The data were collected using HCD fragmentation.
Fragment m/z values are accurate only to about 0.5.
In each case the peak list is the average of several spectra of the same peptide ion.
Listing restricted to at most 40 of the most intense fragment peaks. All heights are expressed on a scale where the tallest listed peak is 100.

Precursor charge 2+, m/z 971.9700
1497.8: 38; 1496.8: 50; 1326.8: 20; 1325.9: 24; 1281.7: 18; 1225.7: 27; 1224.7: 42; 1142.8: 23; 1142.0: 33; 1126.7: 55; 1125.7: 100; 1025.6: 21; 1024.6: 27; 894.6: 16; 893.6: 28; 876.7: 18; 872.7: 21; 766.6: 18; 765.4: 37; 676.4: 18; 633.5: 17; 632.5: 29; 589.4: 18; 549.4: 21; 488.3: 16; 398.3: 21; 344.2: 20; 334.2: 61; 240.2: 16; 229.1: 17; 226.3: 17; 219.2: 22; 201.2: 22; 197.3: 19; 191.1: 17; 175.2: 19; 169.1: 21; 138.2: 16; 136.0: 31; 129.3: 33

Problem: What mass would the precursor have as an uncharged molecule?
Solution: 1941.925 Da = 2 × (m/z − 1.00728).

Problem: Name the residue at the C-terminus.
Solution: Arginine, i.e. R.

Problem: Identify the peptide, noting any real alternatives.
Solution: {"FADIGNTVTMQSEGGIFR": "99%"}

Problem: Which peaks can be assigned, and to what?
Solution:
1125.7	y10
334.2	b3
1126.7	y10 iso1
1496.8	y14
1224.7	y11
1497.8	y14 iso1
765.4	y7
893.6	y8
1024.6	y9
1225.7	y11 iso1
1325.9	y12
201.2	b2-H2O
219.2	b2
549.4	y5
1025.6	y9 iso1
1326.8	y12 iso1
175.2	y1
766.6	y7 iso1
191.1	a2
894.6	y8 iso1

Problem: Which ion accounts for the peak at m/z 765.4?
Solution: m/z 765.4, ion y7, the last 7 residues (SEGGIFR), charge 1+.